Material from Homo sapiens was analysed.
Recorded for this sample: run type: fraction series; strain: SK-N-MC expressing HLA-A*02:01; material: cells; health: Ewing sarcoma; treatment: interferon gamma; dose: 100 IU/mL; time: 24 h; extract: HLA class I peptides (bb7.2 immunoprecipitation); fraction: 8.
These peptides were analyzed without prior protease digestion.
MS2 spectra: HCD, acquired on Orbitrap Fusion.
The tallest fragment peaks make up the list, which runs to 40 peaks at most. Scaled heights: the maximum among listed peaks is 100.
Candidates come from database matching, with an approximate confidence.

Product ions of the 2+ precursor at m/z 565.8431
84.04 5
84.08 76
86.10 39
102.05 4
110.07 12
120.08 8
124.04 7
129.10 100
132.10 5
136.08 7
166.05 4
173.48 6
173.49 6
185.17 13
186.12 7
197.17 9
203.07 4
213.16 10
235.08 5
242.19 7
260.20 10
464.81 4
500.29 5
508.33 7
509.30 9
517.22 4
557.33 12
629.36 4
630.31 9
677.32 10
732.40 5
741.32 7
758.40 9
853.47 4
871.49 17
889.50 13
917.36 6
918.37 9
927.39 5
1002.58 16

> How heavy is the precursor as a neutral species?
By the relation M = (m/z − 1.00728) × 2, M is 1129.672 Da.

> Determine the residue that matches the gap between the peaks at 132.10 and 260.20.
Peak-to-peak difference 128.10; matches lysine (K), residue mass 128.09.

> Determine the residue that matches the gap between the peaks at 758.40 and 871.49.
The two peaks differ by 113.09; this matches leucine or isoleucine (L/I), residue mass 113.08.

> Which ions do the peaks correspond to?
imm E-H2O = 84.04, imm K-NH3 = 84.08, imm L/I = 86.10, imm E = 102.05, y1+ = 132.10, b2+ = 242.19, y2+ = 260.20, b9++ = 500.29, parent-NH3++ = 557.33, b6+ = 629.36, b7+ = 758.40, b8-H2O+ = 853.47, b8+ = 871.49, y8+ = 889.50, y9+ = 1002.58

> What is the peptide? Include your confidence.
KLDSGKELKI (very strong, 98%)